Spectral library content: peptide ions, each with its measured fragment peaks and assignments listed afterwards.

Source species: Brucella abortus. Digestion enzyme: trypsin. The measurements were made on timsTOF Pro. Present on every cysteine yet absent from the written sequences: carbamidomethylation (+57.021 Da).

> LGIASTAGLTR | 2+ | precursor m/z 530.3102
776.426 / 1000 "y8"
705.393 / 551 "y7"
705.382 / 407
946.535 / 365 "y10"
446.274 / 200 "y4"
618.363 / 182 "y6"
619.353 / 134
517.312 / 121 "y5"
284.196 / 79 "b3"
510.231 / 76
259.140 / 72 "y2-NH3"
276.171 / 69 "y2"
471.760 / 69
889.512 / 68 "y9"
510.778 / 64
578.323 / 64
465.200 / 59
740.406 / 59
505.253 / 56
602.339 / 53
644.337 / 53
309.202 / 53
355.234 / 53 "b4"
424.255 / 53 "b5-H2O"
416.260 / 50
661.408 / 50
572.347 / 49
407.153 / 48
517.277 / 48
399.123 / 47
459.680 / 47
507.302 / 47
556.236 / 46
314.209 / 45
330.185 / 45
477.203 / 44
370.173 / 43
299.171 / 43
365.112 / 43
396.224 / 43
294.177 / 41
601.346 / 41
688.364 / 41 "y7-NH3"
733.404 / 40
391.140 / 39
378.183 / 38
409.179 / 37
675.323 / 37
705.437 / 37
776.373 / 37
544.323 / 36
484.293 / 35
603.328 / 35
873.396 / 35
371.228 / 34
669.365 / 33
804.424 / 33
455.260 / 32
569.320 / 32
262.162 / 31
384.262 / 31
501.161 / 31
507.288 / 31
534.266 / 31
P(correct): 99%

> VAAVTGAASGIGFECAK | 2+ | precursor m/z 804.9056
1608.807 / 1000 "prec"
1268.590 / 745 "y13"
968.454 / 673 "y9"
711.311 / 560 "y6"
1039.494 / 557 "y10"
1167.545 / 510 "y12"
641.368 / 484
570.326 / 393 "b7"
881.414 / 367 "y8"
242.151 / 364 "b3"
442.267 / 293 "b5"
641.360 / 280 "b8"
341.218 / 266 "b4"
400.221 / 228
785.424 / 197 "b10"
898.505 / 195 "b11"
325.190 / 190
499.288 / 167 "b6"
719.851 / 162 "y15^2+"
378.192 / 143
654.301 / 141 "y5"
729.400 / 137
313.224 / 136 "a4"
1367.641 / 134 "y14"
634.802 / 122 "y13^2+"
471.255 / 119
341.226 / 116
728.395 / 114 "b9"
684.847 / 111
343.198 / 109 "internal-AAVT"
795.897 / 108 "prec-H2O^2+"
471.241 / 106
1111.522 / 106
507.228 / 101 "y4"
676.830 / 98
711.356 / 98
684.332 / 96 "y14^2+"
454.270 / 94
398.243 / 93
1110.532 / 89 "y11"
1167.508 / 89
788.424 / 88
424.253 / 86 "b5-H2O"
787.399 / 82
712.343 / 81
267.157 / 77
595.616 / 77
824.399 / 77 "y7"
728.374 / 75
356.231 / 74
957.523 / 74
799.435 / 73
807.391 / 72
781.823 / 70
355.199 / 69
507.288 / 69
597.331 / 68
453.235 / 66
397.250 / 64
766.433 / 64
503.205 / 62
693.372 / 62
582.568 / 61
656.307 / 61
P(correct): 99%

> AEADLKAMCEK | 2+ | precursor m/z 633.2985
1265.583 / 1000 "prec"
638.265 / 178 "y5"
766.360 / 166 "y6"
387.152 / 135 "b4"
1194.553 / 117 "y10"
533.760 / 101 "y9^2+ M+1"
879.432 / 95 "y7"
491.282 / 93
533.257 / 77 "y9^2+"
500.241 / 69 "b5"
1065.501 / 65 "y9"
503.283 / 52
861.447 / 50 "y7-H2O"
856.432 / 47
479.187 / 46
490.782 / 44
455.219 / 43
615.788 / 42
559.752 / 41
568.229 / 41
628.338 / 40 "b6"
593.786 / 40
995.495 / 40
640.268 / 37
1176.557 / 37 "y10-H2O"
383.688 / 36 "y6^2+"
615.320 / 36
438.188 / 35
493.315 / 35
624.305 / 34
369.150 / 33
481.273 / 33
1119.569 / 33
720.370 / 33
411.193 / 32
441.885 / 32
484.272 / 31
567.229 / 31 "y4"
635.353 / 31
507.737 / 31
567.259 / 31
585.312 / 30
493.783 / 29
436.191 / 29 "y3"
621.250 / 28
491.207 / 27
589.799 / 27
456.281 / 27
692.359 / 27
706.350 / 26
977.456 / 26 "y8-NH3"
588.765 / 25 "y10-H2O^2+"
601.295 / 25
699.339 / 25
736.397 / 25
1047.509 / 25 "y9-H2O"
272.126 / 24 "b3"
387.556 / 24
696.327 / 24
491.811 / 23
715.359 / 23
1139.788 / 23
604.254 / 21
635.157 / 21
P(correct): 99%

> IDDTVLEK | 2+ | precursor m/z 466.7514
819.408 / 1000 "y7"
704.384 / 736 "y6"
298.141 / 425
413.807 / 283
258.143 / 262 "y2-H2O"
332.110 / 204 "internal-DDT"
821.426 / 116
488.310 / 114 "y4"
389.240 / 102 "y3"
356.683 / 99
429.239 / 98
270.123 / 92
258.131 / 91
647.364 / 81
385.203 / 76
634.363 / 73
276.154 / 72 "y2"
222.127 / 65
353.219 / 65
673.305 / 65
801.407 / 65 "y7-H2O"
732.406 / 64
319.194 / 63
447.284 / 63
561.338 / 63
262.139 / 61
586.297 / 61
343.208 / 60
372.126 / 60
543.320 / 60
802.393 / 60 "y7-NH3"
294.153 / 58
670.336 / 57
436.221 / 56
417.133 / 55
322.152 / 54
314.102 / 53
799.370 / 53
803.436 / 53
240.104 / 50
787.421 / 50
829.388 / 50
602.317 / 49
690.377 / 49
311.132 / 48
366.193 / 48
602.274 / 48
385.169 / 47
243.134 / 46
436.234 / 46
415.172 / 46
527.323 / 46
555.258 / 46
803.459 / 46
663.274 / 45
318.182 / 44
337.148 / 44
413.171 / 44
617.345 / 44
677.382 / 44
714.394 / 44
303.175 / 39
431.182 / 39
707.335 / 38
P(correct): 99%

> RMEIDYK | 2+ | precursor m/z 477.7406
645.302 / 1000 "b5"
954.473 / 262 "prec"
310.175 / 197 "y2"
417.191 / 179 "b3"
808.365 / 150 "b6"
956.528 / 137
530.274 / 111 "b4"
556.300 / 97
628.281 / 89 "b5-NH3"
573.314 / 76
502.282 / 61 "a4"
573.332 / 60
780.372 / 58 "a6"
292.164 / 58 "y2-H2O"
616.347 / 57
644.323 / 45
513.255 / 42
419.191 / 40
826.377 / 38
729.425 / 34
712.342 / 33
628.401 / 33
247.145 / 29
260.150 / 29 "a2"
435.170 / 28
512.274 / 26
380.126 / 26
426.215 / 25
450.233 / 25
661.375 / 24
314.173 / 24
828.400 / 24
367.194 / 23
420.691 / 23
456.768 / 23
488.277 / 23
379.194 / 22
289.152 / 22
424.840 / 21
390.201 / 21
219.085 / 21
356.207 / 21
364.743 / 19
400.155 / 19
401.166 / 19
435.243 / 19
470.262 / 19
468.738 / 18 "prec-H2O^2+"
574.269 / 18
347.144 / 18
452.079 / 18
379.213 / 17
676.315 / 17
486.260 / 17
456.223 / 17
539.185 / 17
693.363 / 17
484.188 / 16
244.130 / 16
369.202 / 16
450.599 / 16
598.325 / 16
559.329 / 15
590.272 / 15
P(correct): 95%

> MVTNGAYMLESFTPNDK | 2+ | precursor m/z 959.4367
1917.877 / 1000 "prec"
473.234 / 885 "y4"
1050.512 / 387 "y9"
950.925 / 360 "prec-NH3^2+"
844.391 / 322 "y15^2+"
574.275 / 290 "b6"
808.383 / 270 "y7"
576.263 / 242
868.369 / 222 "b8"
612.321 / 171
937.429 / 155 "y8"
785.356 / 148 "y14-NH3^2+"
1415.613 / 119
983.467 / 116
344.156 / 113 "internal-TNGA"
649.767 / 110
557.241 / 106 "b6-NH3"
1182.554 / 106 "y10 M+1"
911.949 / 103
562.273 / 102
1181.548 / 102 "y10"
505.478 / 99
462.185 / 93
486.208 / 93 "b5-NH3"
836.376 / 93 "y15-NH3^2+ M+1"
1163.496 / 93
574.294 / 91
1344.610 / 91 "b12"
737.341 / 90 "b7"
951.490 / 90
509.248 / 89
950.435 / 86 "prec-H2O^2+"
279.100 / 84
430.245 / 84
475.219 / 84
945.438 / 84
835.895 / 83
663.291 / 78
885.116 / 78
1083.463 / 78
870.379 / 77
350.175 / 76
648.093 / 76
1116.608 / 76
389.154 / 74
546.276 / 74 "a6"
835.873 / 74 "y15-NH3^2+"
950.401 / 74
559.265 / 73
954.775 / 73
721.352 / 71 "y6"
703.293 / 70
866.343 / 70
844.419 / 68
560.183 / 67
1320.557 / 67
276.156 / 64
677.295 / 62
835.960 / 62
1080.458 / 62
1328.637 / 62
963.431 / 61 "b9-H2O"
1076.464 / 61
1050.546 / 60
P(correct): 99%